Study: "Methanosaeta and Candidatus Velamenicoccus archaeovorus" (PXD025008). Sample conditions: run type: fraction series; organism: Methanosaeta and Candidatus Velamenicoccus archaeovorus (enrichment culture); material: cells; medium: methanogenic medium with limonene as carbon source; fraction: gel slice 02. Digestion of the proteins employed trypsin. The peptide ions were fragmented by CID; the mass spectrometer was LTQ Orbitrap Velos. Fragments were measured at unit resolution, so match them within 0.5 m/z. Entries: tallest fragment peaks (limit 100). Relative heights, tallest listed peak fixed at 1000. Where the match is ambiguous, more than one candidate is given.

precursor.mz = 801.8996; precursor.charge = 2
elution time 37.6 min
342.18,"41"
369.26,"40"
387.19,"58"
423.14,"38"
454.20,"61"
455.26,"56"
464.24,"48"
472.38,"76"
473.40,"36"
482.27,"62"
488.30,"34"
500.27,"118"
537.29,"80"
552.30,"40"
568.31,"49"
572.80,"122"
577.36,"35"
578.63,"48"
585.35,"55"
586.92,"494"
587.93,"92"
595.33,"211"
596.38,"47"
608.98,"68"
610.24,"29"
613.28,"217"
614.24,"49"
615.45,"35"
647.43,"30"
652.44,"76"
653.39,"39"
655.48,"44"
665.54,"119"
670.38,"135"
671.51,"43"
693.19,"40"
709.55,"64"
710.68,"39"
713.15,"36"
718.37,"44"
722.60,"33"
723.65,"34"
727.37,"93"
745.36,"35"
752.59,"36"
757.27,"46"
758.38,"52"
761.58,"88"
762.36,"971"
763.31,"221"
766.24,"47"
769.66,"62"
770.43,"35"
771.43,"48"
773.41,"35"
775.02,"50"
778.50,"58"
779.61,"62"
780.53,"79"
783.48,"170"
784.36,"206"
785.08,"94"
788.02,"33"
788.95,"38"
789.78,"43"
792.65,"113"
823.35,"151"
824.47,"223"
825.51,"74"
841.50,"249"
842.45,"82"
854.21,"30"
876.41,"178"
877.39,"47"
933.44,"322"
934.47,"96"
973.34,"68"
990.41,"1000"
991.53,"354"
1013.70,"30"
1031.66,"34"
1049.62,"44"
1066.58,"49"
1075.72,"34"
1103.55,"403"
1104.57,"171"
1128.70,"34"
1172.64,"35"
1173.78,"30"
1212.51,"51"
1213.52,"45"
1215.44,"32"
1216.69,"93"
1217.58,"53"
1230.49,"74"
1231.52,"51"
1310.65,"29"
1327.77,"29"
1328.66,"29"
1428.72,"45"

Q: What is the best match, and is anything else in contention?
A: GTDILLGGNPQNM(ox)TR
Probability correct: 99%
Alternatives: none close

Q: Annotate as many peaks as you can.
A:
m/z 990.41: y9
m/z 762.36: y6
m/z 1103.55: y10
m/z 991.53: y9 isotope
m/z 933.44: y8
m/z 841.50: b9
m/z 824.47: b9-NH3
m/z 763.31: y6 isotope
m/z 613.28: b6
m/z 595.33: b6-H2O
m/z 876.41: y7
m/z 1104.57: y10 isotope
m/z 823.35: b9-H2O
m/z 670.38: b7
m/z 665.54: y12²⁺
m/z 500.27: b5
m/z 934.47: y8 isotope
m/z 727.37: b8
m/z 1216.69: y11
m/z 842.45: b9 isotope
m/z 537.29: y4
m/z 472.38: a5
m/z 652.44: b7-H2O
m/z 825.51: b9-NH3 isotope
m/z 482.27: b5-H2O
m/z 387.19: b4
m/z 585.35: a6
m/z 1217.58: y11 isotope
m/z 1066.58: b11
m/z 614.24: b6 isotope
m/z 877.39: y7 isotope
m/z 1428.72: b14
m/z 1049.62: b11-NH3
m/z 671.51: b7 isotope
m/z 369.26: b4-H2O
m/z 653.39: b7-H2O isotope
m/z 423.14: y3
m/z 745.36: y6-NH3
m/z 1328.66: b13 isotope
m/z 1310.65: b13-NH3
m/z 1327.77: b13

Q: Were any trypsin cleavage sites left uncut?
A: No.

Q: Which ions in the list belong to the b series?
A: b4, b5, b6, b7, b8, b9, b11, b13 and b14.

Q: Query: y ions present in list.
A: y3, y4, y6, y7, y8, y9, y10, y11 and y12.

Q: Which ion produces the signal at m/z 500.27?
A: The identity of the m/z 500.27 peak is b5: the first 5 residues (GTDIL), charge 1+.